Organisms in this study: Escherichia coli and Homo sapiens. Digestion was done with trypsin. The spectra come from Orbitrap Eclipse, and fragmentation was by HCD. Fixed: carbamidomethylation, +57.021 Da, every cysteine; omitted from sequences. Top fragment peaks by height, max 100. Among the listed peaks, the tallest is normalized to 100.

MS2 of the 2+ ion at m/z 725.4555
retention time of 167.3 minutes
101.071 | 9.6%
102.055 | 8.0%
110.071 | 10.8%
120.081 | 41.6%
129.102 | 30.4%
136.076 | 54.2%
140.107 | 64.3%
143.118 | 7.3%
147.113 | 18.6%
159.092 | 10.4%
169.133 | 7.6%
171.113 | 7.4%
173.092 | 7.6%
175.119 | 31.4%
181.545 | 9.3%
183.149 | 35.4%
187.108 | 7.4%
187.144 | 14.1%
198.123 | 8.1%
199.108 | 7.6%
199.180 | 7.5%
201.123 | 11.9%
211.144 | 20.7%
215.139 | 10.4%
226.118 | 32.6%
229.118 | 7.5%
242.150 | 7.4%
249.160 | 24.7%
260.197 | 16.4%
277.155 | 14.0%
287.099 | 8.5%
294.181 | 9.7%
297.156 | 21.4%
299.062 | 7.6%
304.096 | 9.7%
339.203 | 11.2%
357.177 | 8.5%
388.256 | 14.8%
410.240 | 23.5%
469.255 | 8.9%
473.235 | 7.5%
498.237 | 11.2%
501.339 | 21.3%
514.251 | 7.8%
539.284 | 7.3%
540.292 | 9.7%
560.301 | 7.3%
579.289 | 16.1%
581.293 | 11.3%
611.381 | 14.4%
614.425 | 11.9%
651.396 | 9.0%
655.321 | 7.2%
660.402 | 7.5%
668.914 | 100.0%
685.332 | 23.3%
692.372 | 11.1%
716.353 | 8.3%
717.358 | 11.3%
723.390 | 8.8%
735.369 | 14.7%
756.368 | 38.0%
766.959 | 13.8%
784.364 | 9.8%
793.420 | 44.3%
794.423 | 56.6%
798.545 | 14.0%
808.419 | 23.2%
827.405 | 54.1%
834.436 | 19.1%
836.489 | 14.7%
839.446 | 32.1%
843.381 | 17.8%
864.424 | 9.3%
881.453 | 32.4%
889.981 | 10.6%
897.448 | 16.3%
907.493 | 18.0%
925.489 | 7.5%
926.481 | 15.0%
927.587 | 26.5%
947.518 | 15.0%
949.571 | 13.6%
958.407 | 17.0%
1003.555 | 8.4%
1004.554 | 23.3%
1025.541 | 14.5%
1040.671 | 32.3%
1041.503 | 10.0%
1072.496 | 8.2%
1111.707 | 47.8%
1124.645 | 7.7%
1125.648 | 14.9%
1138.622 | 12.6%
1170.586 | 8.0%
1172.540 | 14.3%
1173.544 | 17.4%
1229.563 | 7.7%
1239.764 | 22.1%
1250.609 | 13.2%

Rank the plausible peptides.
IPQALEK[+56.0262]ILQLK [0.90]

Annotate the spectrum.
147.113 y1, 260.197 y2, 388.256 y3, 501.339 y4, 614.425 y5, 798.545 y6, 927.587 y7, 1040.671 y8, 1111.707 y9, 1239.764 y10, 668.914 y11(2+), 211.144 b2, 339.203 b3, 410.240 b4, 836.489 b7, 949.571 b8, 129.102 y1-H2O, 611.381 y10-H2O(2+), 660.402 y11-NH3(2+), 183.149 a2, 297.156 int. PQA, 539.284 int. PQALE, 101.071 immonium Q, 102.055 immonium E

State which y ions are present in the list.
y1, y2, y3, y4, y5, y6, y7, y8, y9, y10 and y11.

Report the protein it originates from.
Splicing factor 3B subunit 2 (SF3B2, Q13435, Homo sapiens), residues 269 to 280.